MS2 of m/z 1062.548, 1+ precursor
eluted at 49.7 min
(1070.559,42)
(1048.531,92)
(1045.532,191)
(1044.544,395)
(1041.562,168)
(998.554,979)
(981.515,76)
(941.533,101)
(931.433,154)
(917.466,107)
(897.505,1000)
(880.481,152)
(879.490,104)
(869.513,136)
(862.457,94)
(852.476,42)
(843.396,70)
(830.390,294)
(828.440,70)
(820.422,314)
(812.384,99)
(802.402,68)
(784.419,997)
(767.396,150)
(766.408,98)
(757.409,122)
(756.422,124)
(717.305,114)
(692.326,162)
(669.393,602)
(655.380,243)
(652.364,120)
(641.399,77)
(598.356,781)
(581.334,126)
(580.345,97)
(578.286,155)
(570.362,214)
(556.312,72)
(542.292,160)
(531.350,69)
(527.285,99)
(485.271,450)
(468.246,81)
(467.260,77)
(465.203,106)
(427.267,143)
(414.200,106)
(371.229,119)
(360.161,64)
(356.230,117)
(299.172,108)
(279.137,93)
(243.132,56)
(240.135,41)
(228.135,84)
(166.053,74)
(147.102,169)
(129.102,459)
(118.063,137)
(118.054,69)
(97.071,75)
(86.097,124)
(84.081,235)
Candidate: LEKNIADLM[Oxidation] 0.99
Formula: C45H79N11O16S | Monoisotopic mass: 1061.5427 Da | Backbone bonds with an ion: 7 of 8 | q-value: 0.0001 | Order not fixed by the main ion series: L1-E2
Annotated peaks:
- K-17 immonium, 84.081
- L/I immonium, 86.097
- y1, 166.053
- int NI, 228.135
- b2, 243.132
- y2, 279.137
- int NIA, 299.172
- int KNI, 356.230
- b3, 371.229
- int NIAD, 414.200
- int KNIA, 427.267
- y4, 465.203
- b4-18, 467.260
- b4-17, 468.246
- b4, 485.271
- a5, 570.362
- y5, 578.286
- b5-18, 580.345
- b5-17, 581.334
- b5, 598.356
- a6, 641.399
- b6-17, 652.364
- b6, 669.393
- y6, 692.326
- a7, 756.422
- b7-18, 766.408
- b7-17, 767.396
- b7, 784.419
- y7, 820.422
- a8, 869.513
- b8-18, 879.490
- b8-17, 880.481
- b8, 897.505
- precursor-64, 998.554
- precursor-18, 1044.544
- precursor-17, 1045.532

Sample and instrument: The sample originates from Homo sapiens. Experimental condition: strain: HMy2.C1R transfected with HLA-B*40:02; material: B lymphoblastoid cells; extract: HLA class I-bound peptides (W6/32 immunoaffinity, acid elution). Sample preparation did not include digestion with a protease. Which instrument and fragmentation? Q Exactive and HCD.